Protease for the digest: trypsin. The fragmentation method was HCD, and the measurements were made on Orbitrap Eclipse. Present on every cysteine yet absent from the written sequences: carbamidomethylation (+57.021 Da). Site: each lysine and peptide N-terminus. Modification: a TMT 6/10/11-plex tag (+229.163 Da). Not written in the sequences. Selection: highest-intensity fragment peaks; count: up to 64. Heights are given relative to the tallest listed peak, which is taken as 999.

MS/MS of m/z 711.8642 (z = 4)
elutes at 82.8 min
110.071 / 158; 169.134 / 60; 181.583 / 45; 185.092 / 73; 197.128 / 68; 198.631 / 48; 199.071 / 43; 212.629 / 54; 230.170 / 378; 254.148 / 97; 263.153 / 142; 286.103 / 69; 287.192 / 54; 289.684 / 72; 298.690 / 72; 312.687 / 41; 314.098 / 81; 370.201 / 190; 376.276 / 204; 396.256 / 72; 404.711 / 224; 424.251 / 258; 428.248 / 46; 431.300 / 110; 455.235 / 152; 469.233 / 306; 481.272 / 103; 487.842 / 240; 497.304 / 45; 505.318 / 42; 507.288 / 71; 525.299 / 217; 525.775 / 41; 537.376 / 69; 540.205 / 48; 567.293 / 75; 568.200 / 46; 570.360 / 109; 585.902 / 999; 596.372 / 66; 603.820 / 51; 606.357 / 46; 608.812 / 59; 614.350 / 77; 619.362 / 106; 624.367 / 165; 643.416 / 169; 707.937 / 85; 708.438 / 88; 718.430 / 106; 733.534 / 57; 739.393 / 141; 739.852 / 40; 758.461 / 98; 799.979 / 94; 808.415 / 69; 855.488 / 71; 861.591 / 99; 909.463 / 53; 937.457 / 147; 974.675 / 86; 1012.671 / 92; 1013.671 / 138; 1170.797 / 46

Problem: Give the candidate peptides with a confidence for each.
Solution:
1. GHTVDS(+79.97)ELT(+79.97)TEDPVIQKK - 85%
2. GHTVDS(+79.97)ELTT(+79.97)EDPVIQKK - 15%
The peaks do not settle the modification site.

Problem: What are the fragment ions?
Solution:
immonium H: 110.071
internal PV-CO: 169.134
internal PV: 197.128
b2++: 212.629
whole tag: 230.170
b3-H2O++: 254.148
b3++: 263.153
b1: 287.192
b4++: 312.687
b5++: 370.201
y1: 376.276
a2: 396.256
b6-H3PO4++: 404.711
b2: 424.251
y3++: 431.300
b7-H3PO4++: 469.233
y4++: 487.842
a3: 497.304
b3-H2O: 507.288
b3: 525.299
b8-H3PO4++: 525.775
y5++: 537.376
y6++: 585.902
a4: 596.372
b4-H2O: 606.357
b4: 624.367
y7++: 643.416
y8++: 707.937
y8++ 13C: 708.438
y2: 733.534
b5: 739.393
y9++: 758.461
y10-H3PO4++: 799.979
b6-H3PO4: 808.415
y3: 861.591
b7-H3PO4: 937.457
y4: 974.675
y6: 1170.797

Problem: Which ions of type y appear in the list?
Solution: y1, y2, y3, y4, y5, y6, y7, y8 and y9.

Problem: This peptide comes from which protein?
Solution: Uncharacterized protein (PF3D7_0108300, Q8I259), residues 1212 to 1229.